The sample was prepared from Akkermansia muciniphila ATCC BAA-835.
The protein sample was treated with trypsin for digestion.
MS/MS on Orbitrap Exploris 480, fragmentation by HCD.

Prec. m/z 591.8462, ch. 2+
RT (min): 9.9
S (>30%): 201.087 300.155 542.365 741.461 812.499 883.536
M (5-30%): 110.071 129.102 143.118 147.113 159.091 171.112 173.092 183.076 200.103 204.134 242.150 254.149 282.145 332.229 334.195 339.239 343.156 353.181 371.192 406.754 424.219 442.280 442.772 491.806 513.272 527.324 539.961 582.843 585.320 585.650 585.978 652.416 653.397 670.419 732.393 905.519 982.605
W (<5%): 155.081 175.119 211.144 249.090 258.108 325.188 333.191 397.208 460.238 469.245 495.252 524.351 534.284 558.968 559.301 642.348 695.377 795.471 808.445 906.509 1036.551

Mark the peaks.
129.102: y1-H2O+
143.118: internal AV-CO
147.113: y1+
171.112: internal AV
173.092: a2+
183.076: b2-H2O+
200.103: internal AQ
201.087: b2+
204.134: y2+
211.144: internal PL
242.150: internal AVA
282.145: b3-H2O+
300.155: b3+
332.229: y3+
339.239: internal PLK
353.181: b4-H2O+
371.192: b4+
406.754: y8++
424.219: b5-H2O+
491.806: y10++
495.252: b6-H2O+
527.324: y11++
542.365: y5+
582.843: precursor-H2O++
653.397: y6-NH3+
670.419: y6+
741.461: y7+
795.471: y8-NH3+
812.499: y8+
883.536: y9+
982.605: y10+

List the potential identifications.
#1 EAVAAAQPLKGK [99%]

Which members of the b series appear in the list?
b2, b3 and b4.